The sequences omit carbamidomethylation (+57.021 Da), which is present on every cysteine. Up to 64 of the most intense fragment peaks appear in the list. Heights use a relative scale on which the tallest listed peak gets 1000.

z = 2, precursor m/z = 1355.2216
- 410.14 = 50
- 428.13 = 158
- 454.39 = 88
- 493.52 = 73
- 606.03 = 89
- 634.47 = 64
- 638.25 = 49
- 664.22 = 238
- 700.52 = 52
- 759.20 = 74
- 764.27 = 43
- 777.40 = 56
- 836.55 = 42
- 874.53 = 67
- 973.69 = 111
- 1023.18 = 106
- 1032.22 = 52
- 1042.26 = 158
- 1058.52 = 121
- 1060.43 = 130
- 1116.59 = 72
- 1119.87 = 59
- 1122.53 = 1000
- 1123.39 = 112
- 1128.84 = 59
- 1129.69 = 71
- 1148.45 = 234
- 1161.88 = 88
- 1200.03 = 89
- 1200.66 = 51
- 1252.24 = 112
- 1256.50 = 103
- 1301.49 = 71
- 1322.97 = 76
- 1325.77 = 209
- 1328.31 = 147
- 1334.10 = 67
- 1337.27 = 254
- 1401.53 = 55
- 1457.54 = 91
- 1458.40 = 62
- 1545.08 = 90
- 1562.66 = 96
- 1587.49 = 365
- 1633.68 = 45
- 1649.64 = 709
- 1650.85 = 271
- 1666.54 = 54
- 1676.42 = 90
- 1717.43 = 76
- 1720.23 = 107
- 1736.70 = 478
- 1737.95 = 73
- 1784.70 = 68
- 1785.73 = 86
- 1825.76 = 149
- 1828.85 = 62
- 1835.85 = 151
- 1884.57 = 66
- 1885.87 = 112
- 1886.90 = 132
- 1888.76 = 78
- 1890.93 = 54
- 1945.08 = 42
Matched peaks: 410.14 = y4-H2O, 428.13 = y4, 664.22 = b8, 874.53 = b10, 973.69 = b11, 1042.26 = b12-H2O, 1060.43 = b12, 1122.53 = y11, 1123.39 = y11 isotope, 1128.84 = y22²⁺, 1129.69 = a13, 1256.50 = y25²⁺, 1401.53 = b15, 1587.49 = b17, 1649.64 = y16, 1736.70 = y17, 1835.85 = y18
Putative peptide: (+26)-GGGAGQPLPLVSPPFSVPVQNGAQPPSK
P(correct): 40%

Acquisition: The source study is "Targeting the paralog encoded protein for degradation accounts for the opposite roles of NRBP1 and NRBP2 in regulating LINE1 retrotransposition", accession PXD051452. Taxonomy: Homo sapiens. Digested with trypsin. Low-resolution MS/MS; allow 0.5 m/z on fragment masses.